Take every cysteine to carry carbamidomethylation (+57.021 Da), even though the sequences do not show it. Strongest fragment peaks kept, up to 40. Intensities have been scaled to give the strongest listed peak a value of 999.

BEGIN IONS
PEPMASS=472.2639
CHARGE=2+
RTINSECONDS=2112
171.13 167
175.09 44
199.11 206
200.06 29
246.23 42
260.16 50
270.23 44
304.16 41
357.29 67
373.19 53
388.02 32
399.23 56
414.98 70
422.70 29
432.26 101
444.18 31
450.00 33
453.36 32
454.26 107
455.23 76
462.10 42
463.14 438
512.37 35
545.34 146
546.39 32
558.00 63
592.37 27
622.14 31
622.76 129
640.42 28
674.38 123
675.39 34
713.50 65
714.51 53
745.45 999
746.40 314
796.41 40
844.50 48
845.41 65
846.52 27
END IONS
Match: VVAELQER [confident]
Precursor error: -0.2 ppm
Explained intensity: 72%
Cleavages seen: 7 of 7
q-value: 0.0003
Observed mass: 942.513 Da
Fragment ions: 745.45 (y6), 463.14 (p-H2O^2+), 746.40 (y6 isotope), 199.11 (b2), 171.13 (a2), 545.34 (y4), 674.38 (y5), 432.26 (y3), 399.23 (b4), 373.19 (y6^2+), 844.50 (y7), 270.23 (b3), 175.09 (y1), 304.16 (y2), 512.37 (b5), 675.39 (y5 isotope), 546.39 (y4 isotope), 640.42 (b6)

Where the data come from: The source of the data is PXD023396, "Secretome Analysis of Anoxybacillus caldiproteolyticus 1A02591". organism=Thermaerobacillus caldiproteolyticus. Conditions of this sample: strain: 1A02591; material: culture supernatant (secretome); medium: casein medium (0.3% casein, 0.2% yeast extract, artificial seawater, pH 7.5); time: 12 h growth at 55°C; extract: TCA/acetone precipitated proteins, trypsin digest; genome: JAEILW000000000. Digested with trypsin. The mass spectrometer used was LTQ Orbitrap Elite, with CID as the fragmentation method. Fragments were measured at unit resolution, so match them within 0.5 m/z.